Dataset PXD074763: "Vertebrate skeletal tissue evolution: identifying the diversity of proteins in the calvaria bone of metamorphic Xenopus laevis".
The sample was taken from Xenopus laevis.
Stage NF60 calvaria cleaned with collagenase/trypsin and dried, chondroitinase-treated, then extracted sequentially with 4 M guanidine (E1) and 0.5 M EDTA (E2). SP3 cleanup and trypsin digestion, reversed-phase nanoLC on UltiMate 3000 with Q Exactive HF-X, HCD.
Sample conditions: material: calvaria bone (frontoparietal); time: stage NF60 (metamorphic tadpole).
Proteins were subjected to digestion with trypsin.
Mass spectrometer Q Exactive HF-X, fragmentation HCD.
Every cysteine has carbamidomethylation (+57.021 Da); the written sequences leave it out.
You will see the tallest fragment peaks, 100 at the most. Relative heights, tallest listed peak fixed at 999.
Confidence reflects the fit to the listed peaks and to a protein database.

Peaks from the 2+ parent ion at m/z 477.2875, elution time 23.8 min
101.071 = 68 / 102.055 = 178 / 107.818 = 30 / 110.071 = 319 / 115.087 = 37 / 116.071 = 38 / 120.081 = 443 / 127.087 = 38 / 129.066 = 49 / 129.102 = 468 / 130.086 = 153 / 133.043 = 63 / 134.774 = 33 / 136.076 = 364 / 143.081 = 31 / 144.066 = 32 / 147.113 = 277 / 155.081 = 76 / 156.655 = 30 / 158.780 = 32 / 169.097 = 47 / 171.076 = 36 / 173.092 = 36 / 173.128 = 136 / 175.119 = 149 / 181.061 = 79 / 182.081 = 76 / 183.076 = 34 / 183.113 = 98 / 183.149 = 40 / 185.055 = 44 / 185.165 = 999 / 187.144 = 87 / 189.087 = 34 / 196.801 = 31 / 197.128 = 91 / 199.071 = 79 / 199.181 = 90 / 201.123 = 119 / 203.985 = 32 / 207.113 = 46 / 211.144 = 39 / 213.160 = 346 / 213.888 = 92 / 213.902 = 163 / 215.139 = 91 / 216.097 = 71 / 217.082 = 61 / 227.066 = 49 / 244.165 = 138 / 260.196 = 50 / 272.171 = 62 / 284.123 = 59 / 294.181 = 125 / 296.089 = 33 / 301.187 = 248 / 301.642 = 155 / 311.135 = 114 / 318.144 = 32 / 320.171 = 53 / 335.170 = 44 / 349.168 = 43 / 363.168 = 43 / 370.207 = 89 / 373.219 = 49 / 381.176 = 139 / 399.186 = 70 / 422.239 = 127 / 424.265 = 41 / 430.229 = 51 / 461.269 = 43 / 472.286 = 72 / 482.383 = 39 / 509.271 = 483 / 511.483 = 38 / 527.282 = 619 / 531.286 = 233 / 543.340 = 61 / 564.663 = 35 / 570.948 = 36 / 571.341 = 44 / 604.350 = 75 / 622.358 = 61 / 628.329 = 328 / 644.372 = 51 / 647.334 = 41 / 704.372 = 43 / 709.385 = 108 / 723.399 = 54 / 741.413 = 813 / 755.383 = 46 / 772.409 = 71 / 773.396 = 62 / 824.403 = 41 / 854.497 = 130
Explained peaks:
| m/z | ion |
|---|---|
| 147.113 | y1 |
| 244.165 | y2 |
| 301.187 | y3 |
| 430.229 | y4 |
| 527.282 | y5 |
| 628.329 | y6 |
| 741.413 | y7 |
| 854.497 | y8 |
| 213.160 | b2 |
| 129.102 | y1-H2O |
| 130.086 | y1-NH3 |
| 509.271 | y5-H2O |
| 723.399 | y7-H2O |
| 185.165 | a2 |
| 127.087 | GP-CO internal |
| 155.081 | GP internal |
| 187.144 | IT-CO internal |
| 197.128 | IT-H2O internal |
| 215.139 | IT internal |
| 284.123 | PEG internal |
| 381.176 | PEGP internal |
| 102.055 | E immonium |
ID: VIITPEGPK
Match probability: 99%
Modifications: none
Elemental formula: C44H76N10O13
Theoretical neutral mass: 952.5593 Da
Precursor error: +1.2 ppm
Matched intensity: 51%
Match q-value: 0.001
Measured neutral mass: 952.560 Da